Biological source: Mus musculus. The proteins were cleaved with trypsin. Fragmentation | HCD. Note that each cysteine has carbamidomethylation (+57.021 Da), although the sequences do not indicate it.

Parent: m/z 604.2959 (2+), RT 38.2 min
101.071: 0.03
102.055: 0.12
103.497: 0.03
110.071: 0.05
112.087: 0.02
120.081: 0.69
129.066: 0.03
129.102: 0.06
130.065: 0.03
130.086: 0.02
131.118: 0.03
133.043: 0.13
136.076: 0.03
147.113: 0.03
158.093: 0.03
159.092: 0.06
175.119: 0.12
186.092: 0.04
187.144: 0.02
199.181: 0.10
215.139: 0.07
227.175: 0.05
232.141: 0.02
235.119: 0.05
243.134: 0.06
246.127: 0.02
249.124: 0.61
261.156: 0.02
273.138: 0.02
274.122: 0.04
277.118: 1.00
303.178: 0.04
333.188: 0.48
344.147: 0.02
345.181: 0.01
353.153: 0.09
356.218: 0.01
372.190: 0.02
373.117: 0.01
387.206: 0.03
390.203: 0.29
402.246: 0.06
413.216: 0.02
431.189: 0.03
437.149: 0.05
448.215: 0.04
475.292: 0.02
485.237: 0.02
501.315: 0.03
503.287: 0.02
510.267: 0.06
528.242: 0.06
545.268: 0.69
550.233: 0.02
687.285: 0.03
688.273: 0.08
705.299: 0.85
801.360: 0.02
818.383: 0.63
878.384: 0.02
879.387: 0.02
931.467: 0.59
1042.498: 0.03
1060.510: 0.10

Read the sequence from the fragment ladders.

A neutral mass of 1206.577 Da follows from the precursor at m/z 604.2959 with charge 2+.

y ions: C-terminus first, starting mass water plus a proton (19.018):
y1 175.119: +156.101 = R
y3 333.188: +158.069 = possibly A + S, or G + T
y4 448.215: +115.027 = D
y5 545.268: +97.053 = P
y6 705.299: +160.031 = C(+57.02)
y7 818.383: +113.084 = L/I
y8 931.467: +113.084 = L/I
y9 1060.510: +129.043 = E
What is left from the last y ion to MH+: 147.07 = F

b series | from N-terminus | start H+ (1.007):
b2 277.118: +276.111 = possibly E + F
b3 390.203: +113.085 = L/I
b4 503.287: +113.084 = L/I

The steps fix FELLCPD<158.069>R, where a mass stands for residues that they leave open. L stands for leucine or isoleucine, which have the same mass.

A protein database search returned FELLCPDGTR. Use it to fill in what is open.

158.069 Da is GT, whose residues add up to 158.069.
Peptide mass: 1206.570 Da (calculated).

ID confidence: 99%
Peak labels:
277.118 b_2+
705.299 y_6+
545.268 y_5+
120.081 imm. F
818.383 y_7+
249.124 a_2+
931.467 y_8+
333.188 y_3+
390.203 b_3+
133.043 imm. C(cam)
102.055 imm. E
175.119 y_1+
199.181 internal LL-CO
1060.510 y_9+
353.153 y_6++
688.273 y_6-NH3+
215.139 internal EL-CO
528.242 y_5-NH3+
243.134 internal EL
227.175 internal LL
448.215 y_4+
274.122 internal LC
387.206 internal LLC
158.093 y_1-NH3+
687.285 y_6-H2O+
1042.498 y_9-H2O+
431.189 y_4-NH3+
475.292 a_4+
344.147 y_6-H2O++
372.190 b_3-H2O+
503.287 b_4+
273.138 y_5++
246.127 internal LC-CO
801.360 y_7-NH3+
112.087 imm. R-NH3
373.117 internal CPD
356.218 internal ELL